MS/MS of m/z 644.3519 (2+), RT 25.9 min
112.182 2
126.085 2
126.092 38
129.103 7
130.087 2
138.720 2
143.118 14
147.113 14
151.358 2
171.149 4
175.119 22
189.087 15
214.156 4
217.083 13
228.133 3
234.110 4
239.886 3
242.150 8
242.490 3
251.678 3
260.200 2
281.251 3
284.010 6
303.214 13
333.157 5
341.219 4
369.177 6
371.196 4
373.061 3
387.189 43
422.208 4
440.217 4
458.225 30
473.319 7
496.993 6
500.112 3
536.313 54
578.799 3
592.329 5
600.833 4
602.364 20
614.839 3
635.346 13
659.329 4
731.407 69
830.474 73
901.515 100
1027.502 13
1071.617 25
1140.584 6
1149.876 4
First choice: SEK(ac)AVEEAVKR
Match probability: 0.99
Lower-ranked matches: none
Formula: C54H94N16O20 | Mass error: +4.8 ppm | Matched intensity: 84% | Cleavages seen: 9 of 10 | Taxon: Homo sapiens | Neutral mass: 1286.689 Da
Peak annotations: imm. K(ac)-NH3 at 126.09; imm. K(ac) at 143.12; y1 at 175.12; a2 at 189.09; int K(ac)A-CO at 214.16; b2 at 217.08; int K(ac)A at 242.15; y2 at 303.21; int K(ac)AV at 341.22; b3-H2O at 369.18; int EK(ac)A at 371.20; b3 at 387.19; b4-H2O at 440.22; b4 at 458.23; y4 at 473.32; y9²⁺ at 536.31; y10-NH3²⁺ at 592.33; y10²⁺ at 600.83; y5 at 602.36; parent-H2O²⁺ at 635.35; y6 at 731.41; y7 at 830.47; y8 at 901.52; y9 at 1071.62

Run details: Sample source (organism): Homo sapiens. Protein cleavage by trypsin. Precursor fragmentation: HCD.